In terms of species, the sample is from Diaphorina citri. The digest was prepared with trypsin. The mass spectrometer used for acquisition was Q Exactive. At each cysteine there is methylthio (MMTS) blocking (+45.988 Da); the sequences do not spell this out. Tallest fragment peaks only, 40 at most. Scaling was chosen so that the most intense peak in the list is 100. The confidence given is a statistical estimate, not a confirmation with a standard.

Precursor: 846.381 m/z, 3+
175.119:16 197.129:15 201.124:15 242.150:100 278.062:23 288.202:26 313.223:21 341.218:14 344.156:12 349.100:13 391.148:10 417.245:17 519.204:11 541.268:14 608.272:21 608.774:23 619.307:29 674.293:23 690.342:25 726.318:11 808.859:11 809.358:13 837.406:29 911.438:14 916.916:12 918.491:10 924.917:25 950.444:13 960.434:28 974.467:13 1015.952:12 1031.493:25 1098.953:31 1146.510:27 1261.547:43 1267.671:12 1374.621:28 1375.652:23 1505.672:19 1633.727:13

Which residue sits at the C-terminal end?
R, arginine.

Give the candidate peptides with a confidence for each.
VAAVCQASQQMIDDGHFASDEIR
How sure: confident

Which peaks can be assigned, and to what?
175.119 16 y1
197.129 15 ?
201.124 15 ?
242.150 100 b3
278.062 23 int. CQ
288.202 26 y2
313.223 21 a4
341.218 14 b4
344.156 12 int. SQQ
349.100 13 int. CQA
391.148 10 int. AAVC
417.245 17 y3
519.204 11 ?
541.268 14 ?
608.272 21 ?
608.774 23 ?
619.307 29 y5
674.293 23 ?
690.342 25 y6
726.318 11 ?
808.859 11 y14-NH3(2+)
809.358 13 y14-NH3(2+) M+1
837.406 29 y7
911.438 14 ?
916.916 12 ?
918.491 10 ?
924.917 25 y16(2+)
950.444 13 ?
960.434 28 y17(2+)
974.467 13 y8
1015.952 12 y18-NH3(2+)
1031.493 25 y9
1098.953 31 y19(2+)
1146.510 27 y10
1261.547 43 y11
1267.671 12 ?
1374.621 28 y12
1375.652 23 ?
1505.672 19 y13
1633.727 13 y14

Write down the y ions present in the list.
y1, y2, y3, y5, y6, y7, y8, y9, y10, y11, y12, y13, y14, y16, y17 and y19.

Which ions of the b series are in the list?
b3 and b4.